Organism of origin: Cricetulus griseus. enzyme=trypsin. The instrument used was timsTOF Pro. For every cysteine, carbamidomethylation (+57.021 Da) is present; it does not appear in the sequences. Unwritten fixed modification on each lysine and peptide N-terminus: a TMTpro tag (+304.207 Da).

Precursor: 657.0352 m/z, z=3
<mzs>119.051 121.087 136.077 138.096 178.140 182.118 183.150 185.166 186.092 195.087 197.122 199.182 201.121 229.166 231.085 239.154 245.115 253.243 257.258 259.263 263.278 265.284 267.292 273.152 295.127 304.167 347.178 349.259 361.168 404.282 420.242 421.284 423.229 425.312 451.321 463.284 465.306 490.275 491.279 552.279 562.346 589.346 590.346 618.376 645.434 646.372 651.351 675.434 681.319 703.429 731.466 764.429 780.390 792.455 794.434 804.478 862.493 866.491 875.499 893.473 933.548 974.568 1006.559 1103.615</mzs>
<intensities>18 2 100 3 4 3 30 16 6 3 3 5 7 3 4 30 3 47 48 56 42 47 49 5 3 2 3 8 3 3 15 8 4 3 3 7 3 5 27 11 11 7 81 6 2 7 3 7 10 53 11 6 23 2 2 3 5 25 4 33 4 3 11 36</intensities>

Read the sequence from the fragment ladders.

The precursor appears at m/z 657.0352 with charge 3+; its neutral mass is 1968.084 Da.

y series (read from the C-terminus; start 19.018, water plus a proton):
y2 304.167: +285.149 = a gap that fits E + R, or V + W (order open)
y4 552.279: +248.112 = a gap that fits F + T (order open)
y5 681.319: +129.040 = E
y6 780.390: +99.071 = V
y7 893.473: +113.083 = L/I
y8 1006.559: +113.086 = L/I
y9 1103.615: +97.056 = P
Subtract the last y ion from the whole peptide (MH+): 865.48 = an unassigned stretch

b ions, from the N-terminus, starting at a proton (1.007):
b1 420.242: +419.235 = D with the terminal +304.21
b2 491.279: +71.037 = A
b3 590.346: +99.067 = V
b4 703.429: +113.083 = L/I
b5 866.491: +163.062 = Y

Combined: DAVLYPLLVE[248.112 Da][285.149 Da]. These steps give only the mass of each gap. Leu and Ile weigh the same, so both are written L.

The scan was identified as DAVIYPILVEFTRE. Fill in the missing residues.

248.112: FT, 248.116 by calculation
285.149: RE, 285.144 by calculation
Calculated mass 1968.089 Da; observed 1968.084 Da.

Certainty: very strong
Marked peaks: 304.167 y2 +RE; 552.279 y4 +FT; 681.319 y5 +E; 780.390 y6 +V; 893.473 y7 +L; 1006.559 y8 +I; 1103.615 y9 +P; 420.242 b1 +D; 491.279 b2 +A; 590.346 b3 +V; 703.429 b4 +I; 866.491 b5 +Y; 463.284 a2; 562.346 a3; 675.434 a4; 136.077 imm. Y